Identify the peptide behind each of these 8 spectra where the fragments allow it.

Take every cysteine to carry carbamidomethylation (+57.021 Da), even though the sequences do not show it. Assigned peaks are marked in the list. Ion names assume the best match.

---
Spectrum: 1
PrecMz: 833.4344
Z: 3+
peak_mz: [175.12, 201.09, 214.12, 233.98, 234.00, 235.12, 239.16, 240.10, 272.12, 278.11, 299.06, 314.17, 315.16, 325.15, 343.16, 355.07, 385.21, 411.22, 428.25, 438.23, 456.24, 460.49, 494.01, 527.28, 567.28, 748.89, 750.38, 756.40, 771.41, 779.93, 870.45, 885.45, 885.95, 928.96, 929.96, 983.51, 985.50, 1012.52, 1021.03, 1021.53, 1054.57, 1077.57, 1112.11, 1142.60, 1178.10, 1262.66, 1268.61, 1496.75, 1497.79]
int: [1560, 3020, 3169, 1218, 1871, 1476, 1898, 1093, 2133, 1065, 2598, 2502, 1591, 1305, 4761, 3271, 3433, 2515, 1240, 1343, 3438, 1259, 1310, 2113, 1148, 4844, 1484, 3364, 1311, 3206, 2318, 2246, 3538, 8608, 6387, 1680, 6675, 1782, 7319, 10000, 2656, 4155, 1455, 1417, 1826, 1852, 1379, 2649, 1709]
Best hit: no confident match

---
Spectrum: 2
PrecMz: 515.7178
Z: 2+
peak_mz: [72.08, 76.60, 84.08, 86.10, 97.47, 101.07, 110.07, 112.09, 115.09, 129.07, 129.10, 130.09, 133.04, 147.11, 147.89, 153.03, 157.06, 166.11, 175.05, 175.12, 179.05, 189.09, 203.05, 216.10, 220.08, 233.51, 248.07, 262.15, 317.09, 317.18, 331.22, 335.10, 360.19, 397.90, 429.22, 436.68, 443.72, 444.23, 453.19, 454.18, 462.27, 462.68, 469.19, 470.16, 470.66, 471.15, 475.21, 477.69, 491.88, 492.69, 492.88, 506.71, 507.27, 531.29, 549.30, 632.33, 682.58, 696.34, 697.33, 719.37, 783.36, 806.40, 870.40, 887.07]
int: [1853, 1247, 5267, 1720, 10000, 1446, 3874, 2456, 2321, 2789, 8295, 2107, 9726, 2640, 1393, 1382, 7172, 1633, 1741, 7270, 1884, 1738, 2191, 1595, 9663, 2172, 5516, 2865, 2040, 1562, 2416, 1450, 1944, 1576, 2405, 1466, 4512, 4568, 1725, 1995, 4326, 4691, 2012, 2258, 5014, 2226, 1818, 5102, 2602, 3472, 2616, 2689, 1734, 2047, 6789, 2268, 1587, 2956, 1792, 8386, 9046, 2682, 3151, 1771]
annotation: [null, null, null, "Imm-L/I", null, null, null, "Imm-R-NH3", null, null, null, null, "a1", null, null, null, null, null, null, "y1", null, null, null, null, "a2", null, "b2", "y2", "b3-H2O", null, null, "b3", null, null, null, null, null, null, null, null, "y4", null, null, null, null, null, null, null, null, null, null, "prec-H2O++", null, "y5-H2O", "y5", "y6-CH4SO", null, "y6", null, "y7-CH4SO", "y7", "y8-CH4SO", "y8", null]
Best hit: CSSM(+15.99)SSLSR
Confidence: confident
Precursor error: -0.9 ppm | Intensity explained: 41% | Bonds covered: 7 of 8 | Order taken from the database: S6-L7

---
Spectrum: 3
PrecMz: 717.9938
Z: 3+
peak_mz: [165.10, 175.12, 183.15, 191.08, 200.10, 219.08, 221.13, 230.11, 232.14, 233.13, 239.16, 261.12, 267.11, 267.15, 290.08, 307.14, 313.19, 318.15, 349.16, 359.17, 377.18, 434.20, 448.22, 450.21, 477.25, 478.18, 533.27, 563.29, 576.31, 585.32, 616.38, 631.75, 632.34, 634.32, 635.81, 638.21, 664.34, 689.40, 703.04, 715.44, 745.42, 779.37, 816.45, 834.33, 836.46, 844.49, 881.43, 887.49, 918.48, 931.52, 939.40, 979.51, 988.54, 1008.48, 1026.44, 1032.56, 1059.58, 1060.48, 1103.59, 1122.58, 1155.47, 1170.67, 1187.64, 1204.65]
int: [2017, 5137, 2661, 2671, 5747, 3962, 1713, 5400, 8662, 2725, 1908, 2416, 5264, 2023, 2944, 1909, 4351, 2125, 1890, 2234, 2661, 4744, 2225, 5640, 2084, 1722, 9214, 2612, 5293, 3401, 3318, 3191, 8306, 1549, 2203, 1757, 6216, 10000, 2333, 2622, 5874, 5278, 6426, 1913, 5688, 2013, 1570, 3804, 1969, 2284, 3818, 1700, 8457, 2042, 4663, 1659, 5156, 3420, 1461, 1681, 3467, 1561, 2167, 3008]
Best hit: none found

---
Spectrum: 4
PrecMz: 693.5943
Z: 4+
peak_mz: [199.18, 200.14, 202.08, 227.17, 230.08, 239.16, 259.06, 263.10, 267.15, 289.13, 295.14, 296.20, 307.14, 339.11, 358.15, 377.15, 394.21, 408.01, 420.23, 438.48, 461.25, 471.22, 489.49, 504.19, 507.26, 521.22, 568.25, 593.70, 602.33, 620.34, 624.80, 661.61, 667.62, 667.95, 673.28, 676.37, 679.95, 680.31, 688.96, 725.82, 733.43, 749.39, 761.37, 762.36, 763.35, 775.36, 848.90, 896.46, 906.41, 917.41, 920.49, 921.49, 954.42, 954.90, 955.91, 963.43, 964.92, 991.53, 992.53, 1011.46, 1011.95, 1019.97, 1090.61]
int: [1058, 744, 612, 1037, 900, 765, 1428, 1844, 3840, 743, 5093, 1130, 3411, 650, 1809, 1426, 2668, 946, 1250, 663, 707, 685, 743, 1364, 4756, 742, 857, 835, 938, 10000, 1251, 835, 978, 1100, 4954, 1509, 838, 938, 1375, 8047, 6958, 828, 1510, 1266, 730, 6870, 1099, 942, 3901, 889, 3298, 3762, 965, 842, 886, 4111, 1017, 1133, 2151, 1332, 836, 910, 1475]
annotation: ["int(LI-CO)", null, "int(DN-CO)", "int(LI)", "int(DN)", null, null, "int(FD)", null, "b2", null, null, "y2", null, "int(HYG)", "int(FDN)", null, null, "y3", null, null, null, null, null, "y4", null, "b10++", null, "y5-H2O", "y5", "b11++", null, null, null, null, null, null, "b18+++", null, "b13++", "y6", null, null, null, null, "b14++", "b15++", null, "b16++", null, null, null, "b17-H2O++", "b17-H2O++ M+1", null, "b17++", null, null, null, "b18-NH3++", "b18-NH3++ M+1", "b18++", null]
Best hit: KCAM(+15.99)ISAHYGLSDVFDNLIISLCK
Confidence: confident
Precursor error: -0.4 ppm | Intensity explained: 56% | Bonds covered: 13 of 23 | Order taken from the database: K1-C2, A3-G10, S12-D13, C23-K24

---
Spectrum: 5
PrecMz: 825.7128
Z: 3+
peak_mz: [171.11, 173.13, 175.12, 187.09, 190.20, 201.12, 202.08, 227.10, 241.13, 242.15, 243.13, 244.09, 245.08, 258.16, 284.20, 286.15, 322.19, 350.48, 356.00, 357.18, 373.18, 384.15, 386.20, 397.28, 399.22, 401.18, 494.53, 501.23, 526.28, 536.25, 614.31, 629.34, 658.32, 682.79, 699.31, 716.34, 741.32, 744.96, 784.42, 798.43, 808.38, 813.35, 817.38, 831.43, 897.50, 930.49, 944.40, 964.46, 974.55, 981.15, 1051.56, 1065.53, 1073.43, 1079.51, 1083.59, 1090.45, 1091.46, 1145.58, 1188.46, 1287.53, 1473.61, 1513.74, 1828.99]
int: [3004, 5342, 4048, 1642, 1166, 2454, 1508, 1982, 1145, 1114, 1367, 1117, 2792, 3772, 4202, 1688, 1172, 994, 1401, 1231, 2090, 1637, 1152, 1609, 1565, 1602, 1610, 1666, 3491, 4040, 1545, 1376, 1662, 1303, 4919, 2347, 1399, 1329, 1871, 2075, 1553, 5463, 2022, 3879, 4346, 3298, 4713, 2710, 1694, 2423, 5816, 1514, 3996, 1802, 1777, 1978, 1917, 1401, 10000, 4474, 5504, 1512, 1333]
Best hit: unassigned

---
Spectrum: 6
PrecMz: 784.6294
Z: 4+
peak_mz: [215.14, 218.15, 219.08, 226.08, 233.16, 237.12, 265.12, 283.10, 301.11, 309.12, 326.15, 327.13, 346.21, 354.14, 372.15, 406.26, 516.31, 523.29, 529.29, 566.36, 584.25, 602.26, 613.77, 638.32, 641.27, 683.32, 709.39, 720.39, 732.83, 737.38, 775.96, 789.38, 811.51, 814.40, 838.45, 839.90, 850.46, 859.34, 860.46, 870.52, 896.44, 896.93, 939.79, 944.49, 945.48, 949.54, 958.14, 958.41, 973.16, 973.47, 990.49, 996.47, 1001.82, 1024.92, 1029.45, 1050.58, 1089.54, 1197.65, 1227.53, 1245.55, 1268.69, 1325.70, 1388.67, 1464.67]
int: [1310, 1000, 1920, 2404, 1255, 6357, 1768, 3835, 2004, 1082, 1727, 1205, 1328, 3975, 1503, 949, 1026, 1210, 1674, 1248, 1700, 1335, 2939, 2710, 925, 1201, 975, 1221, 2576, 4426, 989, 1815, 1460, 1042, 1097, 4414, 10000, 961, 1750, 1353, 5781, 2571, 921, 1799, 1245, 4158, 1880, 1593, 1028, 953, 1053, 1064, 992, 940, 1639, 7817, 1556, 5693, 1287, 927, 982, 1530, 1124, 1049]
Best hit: unidentified

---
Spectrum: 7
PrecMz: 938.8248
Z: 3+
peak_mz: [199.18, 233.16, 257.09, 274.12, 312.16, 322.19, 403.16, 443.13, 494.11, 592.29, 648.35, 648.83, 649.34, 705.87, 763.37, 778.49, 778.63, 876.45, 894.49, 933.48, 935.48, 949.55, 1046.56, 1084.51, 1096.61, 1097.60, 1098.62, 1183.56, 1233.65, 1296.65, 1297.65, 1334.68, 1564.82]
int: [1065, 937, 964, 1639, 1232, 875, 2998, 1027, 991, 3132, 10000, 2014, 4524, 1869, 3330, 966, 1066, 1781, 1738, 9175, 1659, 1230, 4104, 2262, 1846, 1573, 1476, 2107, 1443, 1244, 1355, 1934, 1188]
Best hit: no peptide assigned

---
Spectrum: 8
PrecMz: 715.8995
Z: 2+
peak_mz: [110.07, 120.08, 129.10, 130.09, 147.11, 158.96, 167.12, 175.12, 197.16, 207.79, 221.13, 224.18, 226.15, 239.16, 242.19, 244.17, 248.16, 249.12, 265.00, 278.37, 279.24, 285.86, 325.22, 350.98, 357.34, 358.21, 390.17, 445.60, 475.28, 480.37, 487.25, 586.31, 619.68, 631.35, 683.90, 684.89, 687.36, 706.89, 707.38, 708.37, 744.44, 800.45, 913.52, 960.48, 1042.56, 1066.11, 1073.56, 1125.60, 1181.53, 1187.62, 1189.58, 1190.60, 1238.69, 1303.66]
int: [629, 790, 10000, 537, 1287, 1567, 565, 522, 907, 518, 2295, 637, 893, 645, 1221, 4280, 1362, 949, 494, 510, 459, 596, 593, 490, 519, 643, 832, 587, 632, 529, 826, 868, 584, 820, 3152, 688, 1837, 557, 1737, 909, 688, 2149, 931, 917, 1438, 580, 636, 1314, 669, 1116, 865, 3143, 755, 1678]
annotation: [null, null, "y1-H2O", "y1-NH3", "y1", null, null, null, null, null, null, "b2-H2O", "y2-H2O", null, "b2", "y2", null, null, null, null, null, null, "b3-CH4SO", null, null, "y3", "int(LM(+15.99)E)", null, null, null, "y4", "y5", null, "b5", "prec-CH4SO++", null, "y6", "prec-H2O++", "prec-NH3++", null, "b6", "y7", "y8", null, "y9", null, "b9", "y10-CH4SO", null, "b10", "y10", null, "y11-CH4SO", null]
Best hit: KLM(+15.99)EIITVENPK
Confidence: confident
Precursor error: -0.4 ppm | Intensity explained: 62% | Bonds covered: 10 of 11 | Order taken from the database: K1-L2

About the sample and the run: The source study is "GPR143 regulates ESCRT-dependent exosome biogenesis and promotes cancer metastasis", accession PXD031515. Species: Homo sapiens. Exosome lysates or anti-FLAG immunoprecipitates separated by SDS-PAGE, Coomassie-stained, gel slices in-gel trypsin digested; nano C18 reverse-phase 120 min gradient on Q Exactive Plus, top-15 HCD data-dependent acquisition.